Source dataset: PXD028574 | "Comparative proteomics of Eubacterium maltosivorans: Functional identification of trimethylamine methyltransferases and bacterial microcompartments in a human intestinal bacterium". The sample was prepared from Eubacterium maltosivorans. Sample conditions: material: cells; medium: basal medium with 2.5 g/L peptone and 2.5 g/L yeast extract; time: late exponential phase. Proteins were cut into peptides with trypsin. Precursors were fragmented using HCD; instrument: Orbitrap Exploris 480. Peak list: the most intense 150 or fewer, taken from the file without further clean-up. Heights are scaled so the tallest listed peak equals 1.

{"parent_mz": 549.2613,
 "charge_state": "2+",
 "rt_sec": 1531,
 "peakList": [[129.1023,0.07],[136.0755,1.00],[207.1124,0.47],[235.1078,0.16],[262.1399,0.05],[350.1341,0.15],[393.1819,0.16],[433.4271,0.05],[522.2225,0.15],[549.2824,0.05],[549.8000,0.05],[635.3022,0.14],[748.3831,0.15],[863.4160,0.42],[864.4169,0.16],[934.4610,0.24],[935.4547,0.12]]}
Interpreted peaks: y2+ at 262.1399, y3+ at 393.1819, y4+ at 522.2225, y5+ at 635.3022, y6+ at 748.3831, y7+ at 863.4160, y8+ at 934.4610, b2+ at 235.1078, b3+ at 350.1341, y1-H2O+ at 129.1023, a2+ at 207.1124, immonium Y at 136.0755, y7+ 13C at 864.4169
Suggested sequence: YADLLEMDK (almost certain, 99%)
Elemental formula: C48H76N10O17S
Explained intensity: 92%
Bonds covered: 7 of 8
Protein match: Ferritin-like domain-containing protein (CPZ25_010205, A0A4P9C889)
Protein positions: 141-149
Taxon: Eubacterium maltosivorans
Observed mass: 1096.508 Da